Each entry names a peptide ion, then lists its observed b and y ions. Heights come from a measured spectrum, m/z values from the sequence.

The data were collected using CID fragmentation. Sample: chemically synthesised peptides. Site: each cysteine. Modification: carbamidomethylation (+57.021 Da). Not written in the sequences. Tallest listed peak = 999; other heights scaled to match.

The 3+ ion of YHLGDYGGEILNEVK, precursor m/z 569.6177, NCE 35
188.12 1 y3++
245.14 2 y4++
246.18 51 y2
301.13 16 b2
301.68 33 y5++
358.22 258 y6++
375.17 47 b6++
375.22 47 y3
403.68 42 b7++
414.21 22 b3
422.74 46 y7++
432.19 69 b8++
451.25 48 y8++
471.24 45 b4
479.76 41 y9++
489.27 470 y4
553.25 630 b10++
561.30 17 y10++
586.26 46 b5
602.35 999 y5
609.79 268 b11++
618.81 1 y11++
647.32 5 y12++
666.81 89 b12++
703.86 18 y13++
715.43 379 y6
731.34 142 b13++
749.33 68 b6
772.39 77 y14++
780.87 549 b14++
806.35 100 b7
844.48 35 y7
863.37 54 b8
901.50 19 y8
958.52 7 y9
992.41 290 b9
1105.49 43 b10
1218.58 1 b11
1236.61 1 y11
1332.62 1 b12
1461.66 1 b13

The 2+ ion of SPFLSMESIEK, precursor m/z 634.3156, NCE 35
185.09 10 b2
276.16 26 y2
303.16 5 y5++
332.16 217 b3
389.24 27 y3
412.20 2 y7++
445.24 179 b4
468.74 4 y8++
476.27 114 y4
532.28 73 b5
542.27 140 y9++
590.80 201 y10++
605.31 138 y5
663.32 23 b6
736.35 212 y6
792.36 59 b7
823.39 999 y7
879.39 18 b8
936.47 296 y8
992.48 18 b9
1083.54 188 y9
1121.52 47 b10
1180.59 2 y10

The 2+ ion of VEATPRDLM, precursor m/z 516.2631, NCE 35
150.06 29 y1
229.12 458 b2
263.14 31 y2
300.16 134 b3
316.17 38 y5++
378.17 29 y3
385.20 52 b7++
401.20 239 b4
402.21 86 y7++
441.74 330 b8++
498.26 204 b5
534.27 14 y4
631.32 618 y5
654.36 96 b6
732.37 247 y6
769.38 38 b7
803.41 999 y7
882.47 126 b8
932.45 34 y8

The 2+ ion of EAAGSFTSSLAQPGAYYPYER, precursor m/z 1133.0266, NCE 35
416.18 1 b5
467.22 4 y3
563.25 8 b6
564.28 150 y4
622.29 1 y10++
664.29 7 b7
714.35 4 y12++
727.34 127 y5
751.33 23 b8
801.38 1 y14++
838.36 7 b9
851.91 3 y15++
890.40 67 y6
925.44 3 y16++
951.44 39 b10
961.44 22 y7
968.96 10 y17++
997.47 2 y18++
1018.46 22 y8
1022.48 55 b11
1032.99 10 y19++
1068.51 9 y20++
1115.52 999 y9
1150.54 112 b12
1243.57 157 y10
1247.59 7 b13
1304.61 11 b14
1314.61 119 y11
1375.65 30 b15
1427.70 36 y12
1514.73 35 y13
1538.71 52 b16
1601.76 24 y14
1701.78 75 b17
1702.81 104 y15
1798.83 3 b18
1849.88 4 y16
1961.89 5 b19
1993.93 1 y18

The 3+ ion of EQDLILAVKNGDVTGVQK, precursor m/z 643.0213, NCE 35
187.62 1 y3++
216.13 2 y4++
258.11 17 b2
266.66 3 y5++
275.17 4 y2
316.19 13 y6++
373.14 10 b3
373.71 10 y7++
374.24 12 y3
402.22 8 y8++
431.26 41 y4
459.24 25 y9++
486.22 16 b4
505.80 9 b9++
523.29 186 y10++
532.31 112 y5
562.82 7 b10++
572.82 183 y11++
591.33 15 b11++
599.30 54 b5
608.34 413 y12++
631.38 302 y6
664.88 999 y13++
698.38 25 b13++
712.39 52 b6
721.42 492 y14++
746.40 28 y7
748.90 10 b14++
777.96 60 y15++
783.42 16 b7
803.43 48 y8
826.95 24 b16++
835.48 205 y16++
882.49 26 b8
890.98 11 b17++
899.51 12 y17++
917.47 82 y9
1010.59 3 b9
1045.56 5 y10
1124.63 1 b10
1181.65 1 b11
1296.68 1 b12
1328.75 1 y13

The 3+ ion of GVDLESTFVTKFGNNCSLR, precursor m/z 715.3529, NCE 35
268.14 7 y4++
272.12 103 b3
288.20 10 y2
325.16 5 y5++
375.24 23 y3
382.18 15 y6++
385.21 67 b4
410.69 19 y7++
484.22 38 y8++
514.25 135 b5
535.27 39 y4
548.27 191 y9++
589.31 55 b11++
598.80 191 y10++
601.28 88 b6
648.33 275 y11++
649.31 123 y5
691.35 22 b13++
702.33 58 b7
721.86 41 y12++
748.38 22 b14++
763.35 52 y6
772.39 207 y13++
805.40 36 b15++
815.90 710 y14++
820.37 169 y7
849.40 78 b8
880.43 813 y15++
885.41 49 b16++
928.93 34 b17++
936.97 253 y16++
948.47 59 b9
967.44 154 y8
985.47 132 b18++
994.48 999 y17++
1044.01 3 y18++
1049.52 69 b10
1095.54 10 y9
1177.61 31 b11
1196.58 2 y10
1324.68 9 b12
1381.70 6 b13

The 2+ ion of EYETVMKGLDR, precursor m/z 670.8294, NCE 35
290.15 45 y2
293.11 63 b2
360.20 29 y6++
403.23 67 y3
409.73 21 y7++
422.16 48 b3
441.21 16 b7++
460.25 999 y4
460.26 999 y8++
523.20 808 b4
524.78 330 y9++
526.26 3 b9++
583.77 12 b10++
588.35 377 y5
606.31 349 y10++
622.27 78 b5
719.39 848 y6
753.31 59 b6
818.46 287 y7
881.41 16 b7
919.50 378 y8
938.43 26 b8
1048.55 169 y9
1051.51 25 b9
1166.54 183 b10
1211.61 21 y10

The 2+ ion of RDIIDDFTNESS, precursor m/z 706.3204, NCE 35
272.14 19 b2
322.12 17 y3
385.22 44 b3
436.17 44 y4
438.22 4 b7++
498.30 191 b4
537.22 164 y5
545.76 41 b9++
610.28 616 b10++
613.33 124 b5
653.80 999 b11++
684.28 235 y6
728.36 106 b6
799.31 47 y7
875.43 275 b7
914.34 86 y8
976.47 203 b8
1027.42 38 y9
1090.52 120 b9
1140.51 7 y10
1219.56 271 b10
1306.59 5 b11

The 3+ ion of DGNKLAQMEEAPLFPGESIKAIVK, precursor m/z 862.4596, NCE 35
246.18 4 y2
287.10 13 b3
300.16 4 b6++
336.24 3 y6++
359.27 23 y3
364.19 4 b7++
415.19 45 b4
430.30 50 y4
444.28 18 y8++
472.79 19 y9++
494.23 17 b9++
521.32 374 y10++
528.28 68 b5
558.40 64 y5
558.75 64 b10++
594.85 177 y11++
599.31 122 b6
642.80 48 b12++
651.40 26 y12++
671.48 58 y6
699.92 398 y13++
727.37 94 b7
735.44 165 y14++
758.51 97 y7
799.96 145 y15++
821.40 65 b15++
887.56 57 y8
914.43 30 b17++
930.00 103 y17++
944.58 122 y9
987.46 81 b9
994.03 38 y18++
1014.49 37 b19++
1041.63 999 y10
1078.54 27 b20++
1086.09 80 y20++
1116.50 91 b10
1170.60 179 b22++
1187.54 279 b11
1188.70 378 y11
1207.16 18 y22++
1220.13 39 b23++
1235.67 3 y23++
1284.59 6 b12
1301.78 46 y12
1397.67 54 b13
1398.84 171 y13
1469.87 18 y14
1544.74 87 b14
1598.92 7 y15
1641.79 1 b15
1698.82 1 b16
1727.96 2 y16
1827.86 1 b17
1859.00 1 y17